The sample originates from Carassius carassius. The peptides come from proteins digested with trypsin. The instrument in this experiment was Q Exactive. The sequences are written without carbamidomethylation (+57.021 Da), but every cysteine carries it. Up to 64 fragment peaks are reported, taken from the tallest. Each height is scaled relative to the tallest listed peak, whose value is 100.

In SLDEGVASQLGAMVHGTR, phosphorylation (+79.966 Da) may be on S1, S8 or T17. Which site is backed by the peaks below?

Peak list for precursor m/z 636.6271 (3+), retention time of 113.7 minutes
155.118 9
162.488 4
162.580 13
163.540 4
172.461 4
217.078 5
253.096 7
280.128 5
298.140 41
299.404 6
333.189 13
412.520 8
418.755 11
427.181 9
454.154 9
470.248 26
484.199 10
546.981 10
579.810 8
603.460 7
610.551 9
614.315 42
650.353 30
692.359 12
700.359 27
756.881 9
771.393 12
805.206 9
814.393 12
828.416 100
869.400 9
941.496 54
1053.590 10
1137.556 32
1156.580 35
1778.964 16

Compatible with y12++ at 614.315, y14++ at 692.359 and y11 at 1156.580: S1. Not compatible: S8. With the modification on S1 there is a fit to y12++ at 614.315, y8 at 828.416 and y9 at 941.496; with it on T17 there is not. The modification is located at S1, i.e. S[+79.9663]LDEGVASQLGAMVHGTR.

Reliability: 0.99
Marked peaks: y8 (828.416); y9 (941.496); y12++ (614.315); b3-H3PO4 (298.140); y11 (1156.580); y6 (700.359); y4 (470.248); y3 (333.189); y14++ (692.359); y16++ (814.393); y7 (771.393); b5-H3PO4 (484.199); b9-H3PO4 (869.400); y15++ (756.881); b4-H3PO4 (427.181); a2 (253.096)